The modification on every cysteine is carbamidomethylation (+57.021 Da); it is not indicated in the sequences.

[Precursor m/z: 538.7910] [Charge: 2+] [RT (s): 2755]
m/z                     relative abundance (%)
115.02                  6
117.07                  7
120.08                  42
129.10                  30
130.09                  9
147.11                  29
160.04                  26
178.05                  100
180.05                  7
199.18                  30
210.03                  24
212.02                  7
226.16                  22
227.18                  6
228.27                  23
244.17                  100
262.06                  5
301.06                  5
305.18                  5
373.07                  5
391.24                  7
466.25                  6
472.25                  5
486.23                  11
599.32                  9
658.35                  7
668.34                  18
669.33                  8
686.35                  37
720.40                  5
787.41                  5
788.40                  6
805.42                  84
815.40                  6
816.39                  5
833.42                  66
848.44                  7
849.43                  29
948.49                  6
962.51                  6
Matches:
1) RAEELSFPK (0.99)
Modifications: none; Calculated mass: 1075.5662 Da; Mass error: +1.1 ppm; Residues the ladder does not order: R1-A2
Fragment matches: 120.08 -> F immonium | 129.10 -> y1-H2O | 130.09 -> y1-NH3 | 147.11 -> y1 | 226.16 -> y2-H2O | 244.17 -> y2 | 391.24 -> y3 | 486.23 -> b4 | 599.32 -> b5 | 658.35 -> a6 | 668.34 -> b6-H2O | 686.35 -> b6 | 720.40 -> y6 | 805.42 -> a7 | 815.40 -> b7-H2O | 816.39 -> b7-NH3 | 833.42 -> b7 | 849.43 -> y7

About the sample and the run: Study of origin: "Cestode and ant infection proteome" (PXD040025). Species: Temnothorax nylanderi. The protease here was trypsin. Fragment spectra were generated by HCD and measured on Q Exactive HF.